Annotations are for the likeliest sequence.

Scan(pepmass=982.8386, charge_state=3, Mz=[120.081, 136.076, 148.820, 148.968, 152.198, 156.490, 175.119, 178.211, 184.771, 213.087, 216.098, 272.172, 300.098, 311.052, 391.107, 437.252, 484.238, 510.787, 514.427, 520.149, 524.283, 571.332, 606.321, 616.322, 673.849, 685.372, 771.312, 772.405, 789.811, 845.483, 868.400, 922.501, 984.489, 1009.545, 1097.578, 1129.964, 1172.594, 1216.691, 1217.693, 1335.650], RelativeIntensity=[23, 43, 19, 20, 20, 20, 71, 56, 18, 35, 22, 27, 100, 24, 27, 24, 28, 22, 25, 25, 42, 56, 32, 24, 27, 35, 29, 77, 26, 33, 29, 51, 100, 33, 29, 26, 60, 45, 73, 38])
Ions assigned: y1 +R (175.12); y3 +YV (437.25); y4 +S (524.28); y8 (922.50); y9 +S (1009.55); y10 +Y (1172.59); y11 +Y (1335.65); b4 (571.33); b5 +N (685.37); b6 +S (772.41); b8 +PD (984.49); b9 +L (1097.58); y5-NH3 (606.32); int(PD) (213.09); int(SQ) (216.10); imm(Y) (136.08)
Interpretation: (itraq4)-INQANSPDLLSVSQYYSGELVSYVR, probability 0.99
Modified residues: an iTRAQ 4-plex tag on the N-terminus | Formula: C128[13C]3H204N33[15N]O43 | Monoisotopic mass: 2945.4893 Da | Backbone bonds with an ion: 12 of 24 | Source protein: WASH complex subunit 5 (Washc5, Q8C2E7) | Organism: Mus musculus | Residues whose order the peaks leave open: I1-A4, P7-D8, L10-Q14, G18-V21, Y23-V24

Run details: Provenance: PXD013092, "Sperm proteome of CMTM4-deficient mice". Species of origin: Mus musculus. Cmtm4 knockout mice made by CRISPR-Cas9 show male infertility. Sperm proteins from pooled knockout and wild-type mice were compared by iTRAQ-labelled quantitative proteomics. Sample conditions: material: sperm; itraq mix: Cmtm4 knockout and wild type. Proteins were cut into peptides with trypsin. Mass spectrometer: Q Exactive.